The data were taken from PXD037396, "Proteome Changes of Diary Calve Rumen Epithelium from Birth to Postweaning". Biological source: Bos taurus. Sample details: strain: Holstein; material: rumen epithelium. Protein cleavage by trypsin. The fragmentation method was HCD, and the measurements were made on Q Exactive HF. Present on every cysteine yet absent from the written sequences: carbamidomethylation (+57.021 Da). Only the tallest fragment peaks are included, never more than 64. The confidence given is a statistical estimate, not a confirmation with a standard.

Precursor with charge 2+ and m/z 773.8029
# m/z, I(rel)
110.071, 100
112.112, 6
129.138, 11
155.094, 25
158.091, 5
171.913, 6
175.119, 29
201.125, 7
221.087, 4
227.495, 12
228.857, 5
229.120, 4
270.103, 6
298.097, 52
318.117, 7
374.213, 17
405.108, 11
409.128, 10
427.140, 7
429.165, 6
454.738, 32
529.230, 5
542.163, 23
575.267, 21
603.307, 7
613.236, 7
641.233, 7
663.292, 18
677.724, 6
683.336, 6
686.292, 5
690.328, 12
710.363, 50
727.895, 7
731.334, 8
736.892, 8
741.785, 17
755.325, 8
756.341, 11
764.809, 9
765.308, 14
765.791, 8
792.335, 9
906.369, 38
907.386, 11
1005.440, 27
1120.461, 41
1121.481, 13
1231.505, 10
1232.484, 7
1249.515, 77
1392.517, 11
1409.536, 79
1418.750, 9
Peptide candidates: {"HCEDVNECEAQR": "very strong, 99%"}
Calculated monoisotopic mass: 1545.5936 Da
Precursor mass error: -1.5 ppm
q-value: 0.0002
Protein match: Fibulin-2 (FBLN2, E1BEB4)
Order not fixed by the main ion series: C8-E9, A10-Q11
Identified fragments: {"110.071": "imm(H)", "158.091": "y1-NH3", "175.119": "y1", "270.103": "a2", "298.097": "b2", "374.213": "y3", "405.108": "internal CED", "409.128": "b3-H2O", "427.140": "b3", "542.163": "b4", "613.236": "a5", "641.233": "b5", "663.292": "y5", "764.809": "p-H2O^2", "765.308": "p-H2O^2 isotope", "792.335": "y6", "906.369": "y7", "1005.440": "y8", "1120.461": "y9", "1231.505": "y10-H2O", "1232.484": "y10-NH3", "1249.515": "y10", "1392.517": "y11-NH3", "1409.536": "y11"}